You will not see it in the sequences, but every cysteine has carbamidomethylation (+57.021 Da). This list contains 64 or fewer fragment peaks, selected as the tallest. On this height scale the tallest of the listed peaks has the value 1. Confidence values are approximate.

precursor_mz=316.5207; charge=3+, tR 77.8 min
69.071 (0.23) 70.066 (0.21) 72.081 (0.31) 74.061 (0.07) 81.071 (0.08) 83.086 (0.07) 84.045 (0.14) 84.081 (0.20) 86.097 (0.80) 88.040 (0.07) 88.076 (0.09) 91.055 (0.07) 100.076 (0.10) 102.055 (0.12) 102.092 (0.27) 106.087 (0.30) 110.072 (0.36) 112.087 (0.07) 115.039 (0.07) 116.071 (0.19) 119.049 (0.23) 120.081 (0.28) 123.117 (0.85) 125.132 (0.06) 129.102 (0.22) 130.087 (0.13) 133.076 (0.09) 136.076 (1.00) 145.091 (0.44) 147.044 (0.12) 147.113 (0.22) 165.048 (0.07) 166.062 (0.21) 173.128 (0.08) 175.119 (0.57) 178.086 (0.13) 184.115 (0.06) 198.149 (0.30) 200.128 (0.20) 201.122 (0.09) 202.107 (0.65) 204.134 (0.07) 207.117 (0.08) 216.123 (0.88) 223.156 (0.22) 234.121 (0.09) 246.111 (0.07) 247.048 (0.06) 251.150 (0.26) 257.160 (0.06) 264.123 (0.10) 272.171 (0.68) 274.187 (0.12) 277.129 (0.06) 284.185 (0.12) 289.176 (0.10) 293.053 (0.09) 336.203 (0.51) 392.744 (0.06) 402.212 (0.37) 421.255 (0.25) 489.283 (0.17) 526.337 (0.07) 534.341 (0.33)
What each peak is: 175.12 -> y1, 274.19 -> y2, 421.26 -> y3, 534.34 -> y4, 336.20 -> y5 2+, 392.74 -> y6 2+, 257.16 -> y2-NH3, 72.08 -> imm. V, 86.10 -> imm. L/I, 110.07 -> imm. H, 112.09 -> imm. R-NH3, 120.08 -> imm. F, 136.08 -> imm. Y
Proposed peptide: YIHIFVR (confidence 99%)
Calculated mass: 946.5389 Da; Precursor mass error: +1.5 ppm; Explained intensity: 32%; Cleavages seen: 6 of 6; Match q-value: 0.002; Protein's organism: Caenorhabditis elegans; Measured neutral mass: 946.540 Da

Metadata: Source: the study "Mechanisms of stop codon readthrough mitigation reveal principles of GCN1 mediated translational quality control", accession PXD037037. The study covers Caenorhabditis elegans and Homo sapiens. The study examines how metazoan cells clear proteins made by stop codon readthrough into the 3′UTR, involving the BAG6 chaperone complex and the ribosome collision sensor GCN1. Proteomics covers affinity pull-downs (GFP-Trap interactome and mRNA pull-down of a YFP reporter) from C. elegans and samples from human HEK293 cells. The protein sample was treated with trypsin for digestion. Fragmentation was carried out by HCD, with Q Exactive HF as the instrument.